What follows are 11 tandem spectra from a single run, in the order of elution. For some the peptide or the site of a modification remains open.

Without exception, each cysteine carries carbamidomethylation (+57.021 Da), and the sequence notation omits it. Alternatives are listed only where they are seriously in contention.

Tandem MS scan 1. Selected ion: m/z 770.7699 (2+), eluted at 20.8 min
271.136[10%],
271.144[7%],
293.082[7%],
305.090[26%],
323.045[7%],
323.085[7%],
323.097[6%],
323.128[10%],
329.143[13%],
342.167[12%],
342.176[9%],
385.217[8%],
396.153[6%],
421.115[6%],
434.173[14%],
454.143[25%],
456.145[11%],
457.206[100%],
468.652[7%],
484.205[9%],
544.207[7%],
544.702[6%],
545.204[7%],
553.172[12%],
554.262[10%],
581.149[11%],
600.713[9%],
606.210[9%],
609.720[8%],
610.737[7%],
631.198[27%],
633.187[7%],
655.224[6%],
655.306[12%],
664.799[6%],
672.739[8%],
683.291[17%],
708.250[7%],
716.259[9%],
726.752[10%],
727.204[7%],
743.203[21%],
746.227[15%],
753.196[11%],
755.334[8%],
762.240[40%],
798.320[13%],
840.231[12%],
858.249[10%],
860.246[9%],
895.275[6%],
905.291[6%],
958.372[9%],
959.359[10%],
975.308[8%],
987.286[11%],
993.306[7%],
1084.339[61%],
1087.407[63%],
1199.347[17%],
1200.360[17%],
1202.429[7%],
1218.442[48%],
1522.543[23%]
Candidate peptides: {"AQAADPEDCEMCGS": "99%"}
Peak labels: 323.097: y3, 454.143: y4, 743.203: y6, 858.249: y7, 987.286: y8, 1084.339: y9, 1199.347: y10, 271.144: b3, 342.176: b4, 457.206: b5, 554.262: b6, 683.291: b7, 798.320: b8, 958.372: b9, 1087.407: b10, 1218.442: b11, 305.090: y3-H2O, 840.231: y7-H2O, 655.306: a7, 581.149: int(CEMC), 762.240: int(PEDCEM), 1200.360: y10 M+1

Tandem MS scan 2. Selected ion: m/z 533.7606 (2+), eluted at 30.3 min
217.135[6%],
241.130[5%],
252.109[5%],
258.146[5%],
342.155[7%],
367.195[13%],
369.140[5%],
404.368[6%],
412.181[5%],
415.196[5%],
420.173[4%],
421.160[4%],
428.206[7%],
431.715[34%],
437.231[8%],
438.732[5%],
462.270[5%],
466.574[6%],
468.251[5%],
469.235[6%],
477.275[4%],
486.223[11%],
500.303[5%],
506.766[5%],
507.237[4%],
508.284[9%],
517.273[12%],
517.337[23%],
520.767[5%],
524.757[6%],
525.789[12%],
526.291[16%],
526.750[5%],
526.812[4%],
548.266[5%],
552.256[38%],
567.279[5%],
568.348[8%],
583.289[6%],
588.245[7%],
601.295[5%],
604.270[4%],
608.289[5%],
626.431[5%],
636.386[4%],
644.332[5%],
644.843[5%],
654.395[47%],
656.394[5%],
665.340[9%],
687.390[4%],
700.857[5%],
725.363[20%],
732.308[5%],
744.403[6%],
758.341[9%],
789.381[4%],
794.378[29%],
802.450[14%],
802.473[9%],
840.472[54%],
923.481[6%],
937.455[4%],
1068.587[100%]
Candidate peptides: {"GFHNMIGYK": "90%"}
Peak labels: 367.195: y3, 725.363: y6, 431.715: y7^2+, 342.155: b3, 462.270: y4-H2O, 524.757: prec-H2O^2+

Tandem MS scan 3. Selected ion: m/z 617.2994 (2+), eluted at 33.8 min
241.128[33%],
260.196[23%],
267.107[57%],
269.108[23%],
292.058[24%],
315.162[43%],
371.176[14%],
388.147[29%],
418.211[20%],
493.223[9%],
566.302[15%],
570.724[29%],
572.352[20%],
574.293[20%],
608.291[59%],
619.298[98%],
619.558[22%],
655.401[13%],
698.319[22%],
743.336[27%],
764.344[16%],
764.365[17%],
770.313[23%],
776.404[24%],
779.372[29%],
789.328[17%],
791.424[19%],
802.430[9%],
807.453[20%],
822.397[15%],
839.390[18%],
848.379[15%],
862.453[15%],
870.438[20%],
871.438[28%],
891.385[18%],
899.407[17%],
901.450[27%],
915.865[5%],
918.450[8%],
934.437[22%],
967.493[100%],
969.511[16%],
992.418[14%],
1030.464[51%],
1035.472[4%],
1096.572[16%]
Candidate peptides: {"EHPFYNLEGK": "90%"}
Peak labels: 870.438: y7, 967.493: y8, 267.107: b2, 1030.464: b8, 315.162: y3-H2O, 493.223: b4-H2O, 770.313: b6-H2O, 608.291: prec-H2O^2+, 764.365: int(PFYNLE)

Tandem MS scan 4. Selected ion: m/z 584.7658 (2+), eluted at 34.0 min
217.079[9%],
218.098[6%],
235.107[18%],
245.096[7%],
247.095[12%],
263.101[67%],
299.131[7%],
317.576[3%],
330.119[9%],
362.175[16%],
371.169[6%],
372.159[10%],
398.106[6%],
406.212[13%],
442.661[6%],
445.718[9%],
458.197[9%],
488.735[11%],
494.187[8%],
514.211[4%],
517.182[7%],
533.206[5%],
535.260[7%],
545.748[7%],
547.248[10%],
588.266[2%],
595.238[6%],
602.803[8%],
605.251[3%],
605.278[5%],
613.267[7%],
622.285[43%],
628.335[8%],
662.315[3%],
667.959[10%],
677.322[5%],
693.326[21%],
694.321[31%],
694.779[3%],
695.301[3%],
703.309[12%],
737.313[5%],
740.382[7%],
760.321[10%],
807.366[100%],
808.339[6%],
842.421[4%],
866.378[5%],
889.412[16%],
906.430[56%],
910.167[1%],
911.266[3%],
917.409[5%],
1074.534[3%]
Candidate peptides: {"DFVNASEMQK": "99%"}
Peak labels: 406.212: y3, 535.260: y4, 622.285: y5, 693.326: y6, 807.366: y7, 906.430: y8, 263.101: b2, 362.175: b3, 547.248: b5, 605.251: y5-NH3, 889.412: y8-NH3, 245.096: b2-H2O, 458.197: b4-H2O, 235.107: a2

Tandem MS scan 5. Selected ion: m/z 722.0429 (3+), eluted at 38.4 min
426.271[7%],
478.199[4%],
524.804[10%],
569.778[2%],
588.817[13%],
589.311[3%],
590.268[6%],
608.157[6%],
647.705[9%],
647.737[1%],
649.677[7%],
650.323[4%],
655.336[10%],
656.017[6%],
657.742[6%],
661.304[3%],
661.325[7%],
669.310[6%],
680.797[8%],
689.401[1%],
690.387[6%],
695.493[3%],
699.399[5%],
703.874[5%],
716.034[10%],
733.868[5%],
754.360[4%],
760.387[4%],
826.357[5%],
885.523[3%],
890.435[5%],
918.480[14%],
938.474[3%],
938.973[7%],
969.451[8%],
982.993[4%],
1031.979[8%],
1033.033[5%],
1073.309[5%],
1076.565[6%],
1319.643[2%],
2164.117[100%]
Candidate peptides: {"VTQKELGKYEVEDQIDAAK": "90%"}
Peak labels: 760.387: y7, 918.480: y16^2+, 655.336: y17^3+, 1033.033: y18^2+, 699.399: b6, 588.817: b10^2+, 938.474: b16^2+, 716.034: prec-H2O^3+, 2164.117: prec

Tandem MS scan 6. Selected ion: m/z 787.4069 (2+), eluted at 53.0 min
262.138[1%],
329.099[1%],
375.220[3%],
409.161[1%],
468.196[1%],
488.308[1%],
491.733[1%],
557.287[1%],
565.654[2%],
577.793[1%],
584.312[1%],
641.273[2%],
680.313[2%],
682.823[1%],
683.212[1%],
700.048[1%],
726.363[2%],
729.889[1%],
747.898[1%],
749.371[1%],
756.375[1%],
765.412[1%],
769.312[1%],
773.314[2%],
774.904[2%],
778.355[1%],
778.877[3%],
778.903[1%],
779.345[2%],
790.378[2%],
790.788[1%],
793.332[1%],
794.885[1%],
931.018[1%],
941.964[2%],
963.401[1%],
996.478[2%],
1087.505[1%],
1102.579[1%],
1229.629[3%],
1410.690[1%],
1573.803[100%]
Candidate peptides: {"DKTQQQIDEILDK": "90%"}
Peak labels: 262.138: y2, 375.220: y3, 488.308: y4, 1229.629: y10, 729.889: y12^2+, 1573.803: prec

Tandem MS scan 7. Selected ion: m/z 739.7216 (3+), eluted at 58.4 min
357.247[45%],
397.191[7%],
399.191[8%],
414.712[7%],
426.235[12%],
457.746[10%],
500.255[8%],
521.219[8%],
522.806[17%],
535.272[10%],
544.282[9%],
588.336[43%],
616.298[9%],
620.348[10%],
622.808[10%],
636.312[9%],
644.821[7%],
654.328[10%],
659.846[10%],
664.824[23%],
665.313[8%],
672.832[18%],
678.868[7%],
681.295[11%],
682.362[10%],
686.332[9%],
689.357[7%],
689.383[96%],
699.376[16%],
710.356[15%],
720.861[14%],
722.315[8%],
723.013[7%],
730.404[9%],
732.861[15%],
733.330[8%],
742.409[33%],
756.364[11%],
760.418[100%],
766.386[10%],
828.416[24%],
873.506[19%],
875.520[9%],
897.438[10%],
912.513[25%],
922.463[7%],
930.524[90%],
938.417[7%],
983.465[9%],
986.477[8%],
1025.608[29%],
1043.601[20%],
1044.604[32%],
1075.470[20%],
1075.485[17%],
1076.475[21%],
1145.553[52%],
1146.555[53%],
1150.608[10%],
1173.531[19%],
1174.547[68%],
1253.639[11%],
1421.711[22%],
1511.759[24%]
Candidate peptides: {"LKQTNNESCVLGLATGSSPIK": "99%"}
Peak labels: 357.247: y3, 588.336: y6, 689.383: y7, 760.418: y8, 873.506: y9, 930.524: y10, 1043.601: y11, 699.376: b6, 828.416: b7, 414.712: b7^2+, 1075.485: b9, 1174.547: b10, 672.832: b12^2+, 742.409: y8-H2O, 912.513: y10-H2O, 1025.608: y11-H2O, 682.362: b6-NH3, 897.438: b8-H2O, 720.861: b13-NH3^2+, 1511.759: b14-NH3, 1146.555: a10

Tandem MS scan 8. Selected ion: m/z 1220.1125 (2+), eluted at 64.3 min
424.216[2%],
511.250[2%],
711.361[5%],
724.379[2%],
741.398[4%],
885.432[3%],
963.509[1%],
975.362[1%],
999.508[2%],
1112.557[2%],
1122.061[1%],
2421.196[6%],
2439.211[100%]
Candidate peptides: {"SINQANIGSNLNNTLSSSISYNK": "90%"}
Peak labels: 424.216: y3, 511.250: y4, 711.361: y6, 885.432: b9, 1112.557: b11

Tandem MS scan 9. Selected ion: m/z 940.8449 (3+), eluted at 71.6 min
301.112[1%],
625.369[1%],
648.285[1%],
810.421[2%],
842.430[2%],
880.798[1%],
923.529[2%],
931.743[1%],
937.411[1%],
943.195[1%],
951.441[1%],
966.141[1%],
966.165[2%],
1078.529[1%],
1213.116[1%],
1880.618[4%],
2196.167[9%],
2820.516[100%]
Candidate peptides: {"ALIVNNPSDLPEPSKLDRVEEPFIK": "60%"}
Peak labels: 2196.167: y19, 625.369: b6, 2820.516: prec

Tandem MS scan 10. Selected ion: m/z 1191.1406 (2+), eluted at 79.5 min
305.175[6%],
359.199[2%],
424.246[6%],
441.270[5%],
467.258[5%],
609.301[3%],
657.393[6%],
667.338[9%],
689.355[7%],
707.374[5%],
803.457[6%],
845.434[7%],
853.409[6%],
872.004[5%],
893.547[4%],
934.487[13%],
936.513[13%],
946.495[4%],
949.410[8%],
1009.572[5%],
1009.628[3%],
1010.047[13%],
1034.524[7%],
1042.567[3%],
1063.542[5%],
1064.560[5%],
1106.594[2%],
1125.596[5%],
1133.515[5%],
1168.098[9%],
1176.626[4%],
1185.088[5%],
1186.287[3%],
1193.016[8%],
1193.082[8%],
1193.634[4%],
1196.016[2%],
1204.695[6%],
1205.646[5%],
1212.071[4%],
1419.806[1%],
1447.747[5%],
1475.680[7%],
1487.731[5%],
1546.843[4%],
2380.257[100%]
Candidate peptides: {"VTYPFVIGSQIIEPGIQAYTGK": "60%"}
Peak labels: 667.338: y6, 934.487: y9, 1063.542: y10, 1176.626: y11, 707.374: b6, 1205.646: b11, 689.355: b6-H2O, 946.495: b9-H2O

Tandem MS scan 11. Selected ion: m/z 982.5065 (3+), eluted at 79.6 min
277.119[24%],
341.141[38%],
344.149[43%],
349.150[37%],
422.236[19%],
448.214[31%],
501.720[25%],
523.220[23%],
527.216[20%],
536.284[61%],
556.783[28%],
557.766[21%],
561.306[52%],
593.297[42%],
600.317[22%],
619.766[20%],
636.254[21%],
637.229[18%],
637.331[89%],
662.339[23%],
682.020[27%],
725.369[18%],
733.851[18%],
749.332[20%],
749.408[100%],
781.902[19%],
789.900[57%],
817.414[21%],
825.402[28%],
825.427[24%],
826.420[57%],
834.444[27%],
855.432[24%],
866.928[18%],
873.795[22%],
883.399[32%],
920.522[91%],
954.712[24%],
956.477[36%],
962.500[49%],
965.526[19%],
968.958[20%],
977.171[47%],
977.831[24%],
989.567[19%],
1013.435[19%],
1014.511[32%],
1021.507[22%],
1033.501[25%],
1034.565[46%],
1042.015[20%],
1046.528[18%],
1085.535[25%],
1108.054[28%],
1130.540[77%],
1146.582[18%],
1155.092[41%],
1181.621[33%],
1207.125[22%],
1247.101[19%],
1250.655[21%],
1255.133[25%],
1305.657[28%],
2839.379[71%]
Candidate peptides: {"NYAVIKPTVNSDFEAVYNGILTNFQK": "90%"}
Peak labels: 422.236: y3, 536.284: y4, 637.331: y5, 920.522: y8, 1034.565: y9, 349.150: b3, 448.214: b4, 561.306: b5, 725.369: b13^2+, 789.900: b14^2+, 825.402: b15^2+, 956.477: b17^2+, 1042.015: b19^2+, 1155.092: b21^2+, 1021.507: y18-NH3^2+, 1033.501: b19-NH3^2+, 1146.582: b21-NH3^2+

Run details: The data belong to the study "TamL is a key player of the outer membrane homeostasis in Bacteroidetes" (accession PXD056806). Sample source (organism): Flavobacterium johnsoniae. Conditions of this sample: medium: CYE medium. Peptides were produced with trypsin as the protease. Acquisition instrument: timsTOF Pro.